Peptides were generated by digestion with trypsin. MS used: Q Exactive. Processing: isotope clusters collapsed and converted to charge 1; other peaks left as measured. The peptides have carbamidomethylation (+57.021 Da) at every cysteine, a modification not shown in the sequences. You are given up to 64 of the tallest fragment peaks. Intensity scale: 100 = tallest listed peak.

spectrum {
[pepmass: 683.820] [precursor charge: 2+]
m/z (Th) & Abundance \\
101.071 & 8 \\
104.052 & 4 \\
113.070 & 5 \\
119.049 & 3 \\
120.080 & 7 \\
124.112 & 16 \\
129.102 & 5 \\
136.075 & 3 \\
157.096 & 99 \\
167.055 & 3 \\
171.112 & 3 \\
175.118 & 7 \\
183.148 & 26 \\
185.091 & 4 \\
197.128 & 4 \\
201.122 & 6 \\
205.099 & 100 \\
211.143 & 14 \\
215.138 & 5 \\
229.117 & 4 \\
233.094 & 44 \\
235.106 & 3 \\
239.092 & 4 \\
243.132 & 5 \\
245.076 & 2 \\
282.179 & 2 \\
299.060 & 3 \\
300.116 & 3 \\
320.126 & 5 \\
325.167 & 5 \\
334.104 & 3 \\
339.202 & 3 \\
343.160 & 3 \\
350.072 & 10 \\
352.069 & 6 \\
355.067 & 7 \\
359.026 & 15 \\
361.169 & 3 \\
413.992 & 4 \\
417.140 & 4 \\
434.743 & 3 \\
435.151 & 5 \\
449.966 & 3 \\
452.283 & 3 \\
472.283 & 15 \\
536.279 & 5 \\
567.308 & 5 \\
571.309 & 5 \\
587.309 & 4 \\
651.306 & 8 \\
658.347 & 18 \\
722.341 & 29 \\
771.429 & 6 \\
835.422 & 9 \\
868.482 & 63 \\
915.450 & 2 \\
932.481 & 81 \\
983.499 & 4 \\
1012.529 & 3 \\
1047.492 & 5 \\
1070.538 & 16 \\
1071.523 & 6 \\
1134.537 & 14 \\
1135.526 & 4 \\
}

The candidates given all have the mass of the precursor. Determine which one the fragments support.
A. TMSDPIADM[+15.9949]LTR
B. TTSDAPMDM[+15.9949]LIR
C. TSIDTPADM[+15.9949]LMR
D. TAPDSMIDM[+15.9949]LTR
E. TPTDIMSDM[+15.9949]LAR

Answer: A
Matched b and y ions stand at 10 for A, 1 for B, 1 for C, 3 for D and 1 for E.

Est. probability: 99%
Explained peaks:
104.052 Imm-M
175.118 y1
183.148 int PI-CO
197.128 int LT-H2O
205.099 a2
211.143 int PI
215.138 int LT
233.094 b2
282.179 int PIA
300.116 int SDP
320.126 b3
334.104 int MSD
417.140 b4-H2O
435.151 b4
472.283 y4-CH4SO
536.279 y4
587.309 y5-CH4SO
651.306 y5
658.347 y6-CH4SO
722.341 y6
771.429 y7-CH4SO
835.422 y7
868.482 y8-CH4SO
915.450 y8-NH3
932.481 y8
1047.492 y9
1070.538 y10-CH4SO
1134.537 y10